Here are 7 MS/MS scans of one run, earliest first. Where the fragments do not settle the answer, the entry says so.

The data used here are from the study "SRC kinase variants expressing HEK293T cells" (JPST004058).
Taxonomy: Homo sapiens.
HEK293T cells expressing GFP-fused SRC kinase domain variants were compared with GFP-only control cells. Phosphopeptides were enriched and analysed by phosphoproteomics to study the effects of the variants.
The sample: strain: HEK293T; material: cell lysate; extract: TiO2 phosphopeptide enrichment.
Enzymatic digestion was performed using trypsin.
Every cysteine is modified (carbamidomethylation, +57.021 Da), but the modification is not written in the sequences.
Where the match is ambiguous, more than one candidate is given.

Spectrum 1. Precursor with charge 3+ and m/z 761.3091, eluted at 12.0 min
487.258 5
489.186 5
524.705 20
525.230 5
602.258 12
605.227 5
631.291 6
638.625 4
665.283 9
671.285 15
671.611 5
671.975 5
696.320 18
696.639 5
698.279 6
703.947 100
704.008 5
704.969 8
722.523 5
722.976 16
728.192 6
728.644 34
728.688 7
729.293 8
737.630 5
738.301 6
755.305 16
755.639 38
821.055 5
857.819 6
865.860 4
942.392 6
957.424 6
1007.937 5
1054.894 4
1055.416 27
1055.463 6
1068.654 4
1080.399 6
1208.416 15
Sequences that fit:
1. ATPAQT(+79.97)PRSEDARS(+79.97)S(+79.97)PSQR | 0.20
2. ATPAQTPRS(+79.97)EDARS(+79.97)S(+79.97)PSQR | 0.15
3. ATPAQT(+79.97)PRSEDARSS(+79.97)PS(+79.97)QR | 0.05
Observed mass: 2280.905 Da
What each peak is (best match): y4 487.26, y7^2 +RS(+79.97)S(+79.97) 489.19, y8^2 +A 524.71, y17^2 1055.42, y17^3 703.95, y18^3 +T 737.63, b7-H2O 729.29, precursor-H3PO4^3 728.64, precursor-H2O^3 755.31, precursor-NH3^3 755.64

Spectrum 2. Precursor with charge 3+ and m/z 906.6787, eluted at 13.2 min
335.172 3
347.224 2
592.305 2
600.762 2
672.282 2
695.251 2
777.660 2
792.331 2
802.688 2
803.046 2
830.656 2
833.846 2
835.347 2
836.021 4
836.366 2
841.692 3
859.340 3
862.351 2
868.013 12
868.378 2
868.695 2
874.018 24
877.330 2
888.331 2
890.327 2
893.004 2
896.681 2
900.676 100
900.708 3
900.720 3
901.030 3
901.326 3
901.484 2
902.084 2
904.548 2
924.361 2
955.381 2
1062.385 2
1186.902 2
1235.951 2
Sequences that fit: unassigned
Observed mass: 2717.014 Da

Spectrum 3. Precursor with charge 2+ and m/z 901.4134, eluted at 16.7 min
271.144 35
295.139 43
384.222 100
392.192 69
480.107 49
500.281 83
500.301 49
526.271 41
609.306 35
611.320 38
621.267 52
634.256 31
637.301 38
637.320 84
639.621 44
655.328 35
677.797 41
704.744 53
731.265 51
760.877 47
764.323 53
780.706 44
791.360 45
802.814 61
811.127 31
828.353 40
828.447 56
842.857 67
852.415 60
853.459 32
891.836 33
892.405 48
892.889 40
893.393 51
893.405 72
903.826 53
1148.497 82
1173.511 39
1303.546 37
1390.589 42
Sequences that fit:
1. PSQVNGAPGS(+79.97)PTEPAGQK | 0.60
Observed mass: 1800.812 Da
What each peak is: y5 500.28, y11 1148.50, y14 +NGA 1390.59, b5 526.27, b12 1173.51, y6-H2O 611.32, b3-H2O 295.14, b7-NH3 637.30, b9-NH3 791.36, precursor-H3PO4^2 852.42, precursor-H2O^2 892.41, precursor-NH3^2 892.89, precursor-NH3^2 iso1 893.39

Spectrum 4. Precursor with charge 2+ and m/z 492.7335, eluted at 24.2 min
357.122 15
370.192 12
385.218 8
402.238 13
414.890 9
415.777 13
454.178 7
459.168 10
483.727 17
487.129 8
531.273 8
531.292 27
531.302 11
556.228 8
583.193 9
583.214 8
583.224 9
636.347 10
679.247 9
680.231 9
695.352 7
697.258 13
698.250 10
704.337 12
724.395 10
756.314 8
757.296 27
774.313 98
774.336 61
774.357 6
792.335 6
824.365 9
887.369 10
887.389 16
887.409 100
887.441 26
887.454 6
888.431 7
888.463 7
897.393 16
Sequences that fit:
1. PLY(+79.97)ENLR | 0.99
Bonds covered: 5 of 6
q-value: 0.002
Observed mass: 983.452 Da
Stretches of unproven order: L6-R7
What each peak is: y4 531.29, y5 +Y(+79.97) 774.31, y6 +L 887.41, b3 +PLY(+79.97) 454.18, b4 +E 583.21, b5 +N 697.26, y3-NH3 385.22, y5-H2O 756.31, y5-NH3 757.30, b5-H2O 679.25, b5-NH3 680.23, b6-H2O 792.34, precursor-H2O^2 483.73, LY(+79.97) internal 357.12

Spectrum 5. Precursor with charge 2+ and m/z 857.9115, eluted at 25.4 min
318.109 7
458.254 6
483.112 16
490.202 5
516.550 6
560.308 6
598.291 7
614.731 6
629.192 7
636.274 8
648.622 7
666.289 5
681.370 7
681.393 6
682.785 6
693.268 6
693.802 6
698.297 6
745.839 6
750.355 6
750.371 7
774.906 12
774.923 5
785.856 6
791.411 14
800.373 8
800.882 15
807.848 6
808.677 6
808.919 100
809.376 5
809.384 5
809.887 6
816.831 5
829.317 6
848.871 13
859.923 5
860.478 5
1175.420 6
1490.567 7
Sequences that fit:
1. S(+79.97)GEELVTKPVGGNYGK | 0.45
Observed mass: 1713.808 Da
What each peak is: y8 791.41, y11^2 +VTK 560.31, y13^2 +EL 681.37, b4 483.11, b13-NH3^2 666.29, precursor-H3PO4^2 808.92

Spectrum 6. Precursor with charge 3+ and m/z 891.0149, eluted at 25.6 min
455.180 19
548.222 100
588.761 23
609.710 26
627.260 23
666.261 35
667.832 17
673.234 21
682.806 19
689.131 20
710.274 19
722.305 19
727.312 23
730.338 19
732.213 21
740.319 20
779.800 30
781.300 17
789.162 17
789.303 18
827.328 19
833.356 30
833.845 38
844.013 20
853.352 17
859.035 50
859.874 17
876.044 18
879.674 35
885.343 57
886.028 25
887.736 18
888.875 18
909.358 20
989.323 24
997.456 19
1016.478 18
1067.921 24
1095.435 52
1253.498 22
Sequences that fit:
1. S(+79.97)RSLS(+79.97)NSNPDISGTPTS(+79.97)PDDEVR | 0.10
2. S(+79.97)RSLSNS(+79.97)NPDISGTPTS(+79.97)PDDEVR | 0.10
3. S(+79.97)RS(+79.97)LSNSNPDISGTPTS(+79.97)PDDEVR | 0.10
4. SRSLS(+79.97)NS(+79.97)NPDISGTPTS(+79.97)PDDEVR | 0.10
Observed mass: 2670.023 Da
What each peak is (best match): y6 730.34, y9 +PTS(+79.97) 1095.44, y9^2 548.22, y11 +GT 1253.50, y11^2 627.26, y13^2 +IS 727.31, y15^2 +PD 833.36, b10^2 609.71, b11^2 +I 666.26, y9-H3PO4 997.46, b8-NH3 989.32, b14-H2O^2 779.80, precursor-NH3^3 885.34

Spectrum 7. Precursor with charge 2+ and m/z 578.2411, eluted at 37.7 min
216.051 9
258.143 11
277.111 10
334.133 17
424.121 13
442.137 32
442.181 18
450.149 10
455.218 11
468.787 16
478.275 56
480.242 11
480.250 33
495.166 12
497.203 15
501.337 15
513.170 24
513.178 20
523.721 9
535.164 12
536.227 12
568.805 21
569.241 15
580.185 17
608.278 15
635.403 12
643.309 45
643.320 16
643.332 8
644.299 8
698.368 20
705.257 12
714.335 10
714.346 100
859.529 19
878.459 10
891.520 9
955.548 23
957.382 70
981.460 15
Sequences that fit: unidentified
Observed mass: 1154.468 Da